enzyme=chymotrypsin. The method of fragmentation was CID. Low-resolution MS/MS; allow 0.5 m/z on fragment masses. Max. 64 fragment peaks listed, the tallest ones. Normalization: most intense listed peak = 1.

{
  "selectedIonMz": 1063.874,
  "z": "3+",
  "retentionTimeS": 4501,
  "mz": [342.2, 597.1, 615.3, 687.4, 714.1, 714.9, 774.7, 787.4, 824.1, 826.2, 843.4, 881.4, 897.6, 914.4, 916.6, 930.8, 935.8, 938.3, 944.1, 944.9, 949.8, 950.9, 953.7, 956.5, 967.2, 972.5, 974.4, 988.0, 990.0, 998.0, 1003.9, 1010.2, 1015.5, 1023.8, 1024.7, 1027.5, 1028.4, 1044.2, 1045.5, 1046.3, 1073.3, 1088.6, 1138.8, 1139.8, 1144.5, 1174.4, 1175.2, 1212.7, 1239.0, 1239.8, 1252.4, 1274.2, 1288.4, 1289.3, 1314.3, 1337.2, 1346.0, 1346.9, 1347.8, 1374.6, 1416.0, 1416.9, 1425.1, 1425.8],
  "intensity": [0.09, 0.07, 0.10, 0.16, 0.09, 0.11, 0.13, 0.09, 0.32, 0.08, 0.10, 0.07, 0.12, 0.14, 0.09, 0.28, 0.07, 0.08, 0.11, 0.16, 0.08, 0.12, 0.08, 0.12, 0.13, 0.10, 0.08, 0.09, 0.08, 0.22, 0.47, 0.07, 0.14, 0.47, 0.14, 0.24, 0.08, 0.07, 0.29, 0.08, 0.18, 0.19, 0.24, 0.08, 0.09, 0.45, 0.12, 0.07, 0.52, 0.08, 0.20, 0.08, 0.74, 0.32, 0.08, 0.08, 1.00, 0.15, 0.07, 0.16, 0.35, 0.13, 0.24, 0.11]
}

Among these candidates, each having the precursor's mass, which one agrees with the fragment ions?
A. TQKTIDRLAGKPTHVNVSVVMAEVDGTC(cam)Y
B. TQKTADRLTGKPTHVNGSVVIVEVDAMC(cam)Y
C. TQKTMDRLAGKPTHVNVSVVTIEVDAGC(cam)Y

Choice A (TQKTIDRLAGKPTHVNVSVVMAEVDGTC(cam)Y). The b and y ions that match come to 27 for A, 7 for B and 10 for C.

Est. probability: 99%
Peak assignments: {"y2": 342.2, "y5-H2O": 597.1, "y5": 615.3, "b6": 687.4, "y6": 714.1, "b14^2": 774.7, "b15^2": 824.1, "y7 or b7": 843.4, "b25^3": 897.6, "y8": 914.4, "b26^3": 916.6, "b17^2": 930.8, "b8": 956.5, "b18^2": 974.4, "b28^3": 1003.9, "b19^2": 1023.8, "b9 or y9-H2O": 1027.5, "y9": 1045.5, "y9 isotope": 1046.3, "b20^2 or y20-H2O^2": 1073.3, "b21^2": 1138.8, "y10": 1144.5, "b22^2 or y22^2": 1174.4, "b11": 1212.7, "b23^2": 1239.0, "y23^2": 1252.4, "b24^2": 1288.4, "b25^2": 1346.0, "b26^2": 1374.6, "b27^2": 1425.1}